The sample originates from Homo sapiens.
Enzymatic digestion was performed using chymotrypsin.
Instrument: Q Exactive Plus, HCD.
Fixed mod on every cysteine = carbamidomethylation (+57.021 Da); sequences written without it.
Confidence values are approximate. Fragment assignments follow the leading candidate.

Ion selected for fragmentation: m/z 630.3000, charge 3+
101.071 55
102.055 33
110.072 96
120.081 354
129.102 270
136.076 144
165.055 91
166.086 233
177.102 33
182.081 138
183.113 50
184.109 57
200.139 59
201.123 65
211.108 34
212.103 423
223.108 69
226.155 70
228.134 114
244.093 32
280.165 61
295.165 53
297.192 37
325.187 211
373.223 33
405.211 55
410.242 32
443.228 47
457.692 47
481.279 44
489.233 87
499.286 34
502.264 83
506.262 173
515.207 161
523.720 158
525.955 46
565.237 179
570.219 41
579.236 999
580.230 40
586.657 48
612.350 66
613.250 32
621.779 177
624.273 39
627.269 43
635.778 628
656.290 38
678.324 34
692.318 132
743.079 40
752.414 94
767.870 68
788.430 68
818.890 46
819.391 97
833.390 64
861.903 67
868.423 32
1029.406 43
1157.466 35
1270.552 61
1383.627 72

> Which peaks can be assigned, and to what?
182.081 (y_1 +Y), 295.165 (y_2 +L), 506.262 (y_4 +PN), 656.290 (b_6), 457.692 (b_8++ +EE), 1029.406 (b_9 +D), 515.207 (b_9++), 1157.466 (b_10 +Q), 579.236 (b_10++), 1270.552 (b_11 +L), 635.778 (b_11++), 1383.627 (b_12 +I), 692.318 (b_12++), 489.233 (y_4-NH3), 627.269 (b_11-NH3++), 184.109 (internal PN-CO), 200.139 (internal NL-CO), 212.103 (internal PN), 228.134 (internal NL), 244.093 (internal DQ), 325.187 (internal IPN), 101.071 (imm Q), 102.055 (imm E), 110.072 (imm H), 136.076 (imm Y)

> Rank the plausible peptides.
- RSGMSHEEDQLIPNLY | 0.99